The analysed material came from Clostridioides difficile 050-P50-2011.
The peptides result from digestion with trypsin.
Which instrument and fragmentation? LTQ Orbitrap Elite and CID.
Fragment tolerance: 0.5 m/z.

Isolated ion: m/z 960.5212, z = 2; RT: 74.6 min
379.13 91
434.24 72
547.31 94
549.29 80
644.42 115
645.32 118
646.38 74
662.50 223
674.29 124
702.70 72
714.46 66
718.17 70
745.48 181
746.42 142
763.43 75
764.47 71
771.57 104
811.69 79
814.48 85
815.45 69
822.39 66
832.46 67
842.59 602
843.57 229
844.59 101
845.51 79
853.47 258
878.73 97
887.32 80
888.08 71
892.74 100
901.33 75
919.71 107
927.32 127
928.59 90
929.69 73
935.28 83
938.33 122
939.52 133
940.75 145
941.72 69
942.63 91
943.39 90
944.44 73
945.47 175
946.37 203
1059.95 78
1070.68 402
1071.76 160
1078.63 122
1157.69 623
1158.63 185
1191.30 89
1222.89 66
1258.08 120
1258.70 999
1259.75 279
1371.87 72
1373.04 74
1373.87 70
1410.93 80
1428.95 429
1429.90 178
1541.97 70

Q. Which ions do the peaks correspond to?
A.
434.24 y4
547.31 y5 +L
842.59 y8 +PVV
1070.68 y10 +ID
1157.69 y11 +S
1258.70 y12 +T
1371.87 y13 +I
1428.95 y14 +G
1541.97 y15 +I
771.57 y15++
379.13 b3 +NTY
549.29 b5 +IG
662.50 b6 +I
763.43 b7 +T
1078.63 b10 +SID
939.52 y9-H2O
1410.93 y14-H2O
644.42 b6-H2O
645.32 b6-NH3
832.46 b8-H2O
822.39 a8
745.48 y7 or b7-H2O
843.57 y8 M+1
1071.76 y10 M+1
1259.75 y12 M+1
1373.04 y13 M+1
1429.90 y14 M+1

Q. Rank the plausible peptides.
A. NTYIGITSIDPVVLESAK, near certain, 99%

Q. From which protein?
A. ABC transporter glycine betaine/carnitine/choline permease (opuCC, A0AB74QB26), residues 99 to 116; the same sequence is also encoded elsewhere (other genes: 1).

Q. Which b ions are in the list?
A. b3, b5, b6, b7 and b10.

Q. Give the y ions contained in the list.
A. y4, y5, y8, y10, y11, y12, y13, y14 and y15.